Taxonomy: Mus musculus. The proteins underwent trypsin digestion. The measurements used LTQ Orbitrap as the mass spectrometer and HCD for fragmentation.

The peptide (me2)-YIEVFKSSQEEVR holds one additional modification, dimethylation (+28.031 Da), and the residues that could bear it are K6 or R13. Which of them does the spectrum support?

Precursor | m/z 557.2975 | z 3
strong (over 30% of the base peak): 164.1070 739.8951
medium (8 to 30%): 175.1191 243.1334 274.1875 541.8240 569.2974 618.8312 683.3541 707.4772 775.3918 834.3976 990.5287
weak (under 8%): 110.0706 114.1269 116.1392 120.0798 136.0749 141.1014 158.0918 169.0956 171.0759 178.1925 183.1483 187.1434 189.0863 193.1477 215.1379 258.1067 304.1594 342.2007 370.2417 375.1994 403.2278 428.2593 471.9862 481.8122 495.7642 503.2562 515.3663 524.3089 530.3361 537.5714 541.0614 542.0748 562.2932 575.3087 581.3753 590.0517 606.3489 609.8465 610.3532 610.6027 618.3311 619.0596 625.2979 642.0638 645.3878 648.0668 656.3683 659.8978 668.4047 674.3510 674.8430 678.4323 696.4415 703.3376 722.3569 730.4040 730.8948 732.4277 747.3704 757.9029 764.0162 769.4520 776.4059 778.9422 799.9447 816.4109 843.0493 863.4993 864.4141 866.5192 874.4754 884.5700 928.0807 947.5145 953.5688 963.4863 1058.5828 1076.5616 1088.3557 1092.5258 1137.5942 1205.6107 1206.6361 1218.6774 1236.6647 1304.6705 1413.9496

The signal assigned to y1 at 175.1191, y2 at 274.1875 and y7 at 834.3976 is compatible with K6 and not with R13. The modified residue is K6: (me2)-YIEVFK(me2)SSQEEVR.

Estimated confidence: 0.90
Matched peaks: 120.08 = Imm-F, 136.07 = Imm-Y, 158.09 = y1-NH3, 164.11 = a1, 175.12 = y1, 215.14 = internal-IE-CO, 243.13 = internal-IE, 258.11 = internal-QE, 274.19 = y2, 342.20 = internal-IEV, 403.23 = y3, 495.76 = y8++, 569.30 = y9++, 618.83 = y10++, 674.35 = y11-H2O++, 674.84 = y11-NH3++, 683.35 = y11++, 730.89 = y12-H2O++, 739.90 = y12++, 747.37 = y6, 834.40 = y7, 990.53 = y8, 1137.59 = y9, 1236.66 = y10